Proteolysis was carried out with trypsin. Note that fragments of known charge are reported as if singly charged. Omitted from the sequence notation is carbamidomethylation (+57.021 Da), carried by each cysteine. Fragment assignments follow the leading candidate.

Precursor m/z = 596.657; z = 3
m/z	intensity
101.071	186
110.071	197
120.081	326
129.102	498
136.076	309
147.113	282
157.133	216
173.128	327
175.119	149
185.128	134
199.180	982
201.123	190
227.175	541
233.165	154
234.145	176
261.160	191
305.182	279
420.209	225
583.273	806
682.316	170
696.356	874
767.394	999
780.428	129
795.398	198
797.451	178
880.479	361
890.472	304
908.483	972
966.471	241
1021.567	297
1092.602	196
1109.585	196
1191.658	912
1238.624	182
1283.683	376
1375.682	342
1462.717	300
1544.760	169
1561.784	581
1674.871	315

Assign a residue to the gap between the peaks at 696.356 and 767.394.
The gap amounts to 71.038; the matching residue is alanine (A) at residue mass 71.037.

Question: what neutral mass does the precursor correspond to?
In daltons, 1786.949, from (m/z − 1.00728) × 3.

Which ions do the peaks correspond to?
y1 147.113 | y2 234.145 | y3 305.182 | y4 420.209 | y5 583.273 | y6 696.356 | y7 767.394 | y8 880.479 | y10 1109.585 | y11 1238.624 | y12 1375.682 | y13 1462.717 | y14 1561.784 | y15 1674.871 | b2 227.175 | b7 780.428 | b8 908.483 | b9 1021.567 | b10 1092.602 | y1-H2O 129.102 | y14-NH3 1544.760 | b8-H2O 890.472 | a2 199.180 | LA-CO internal 157.133 | LA internal 185.128 | Q immonium 101.071 | H immonium 110.071 | Y immonium 136.076

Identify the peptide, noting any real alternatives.
LLVSHETQLAIYDASK
Est. probability: 0.99

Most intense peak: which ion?
The ion y7 gives the peak at m/z 767.394; it corresponds to the last 7 residues (AIYDASK), charge 1+.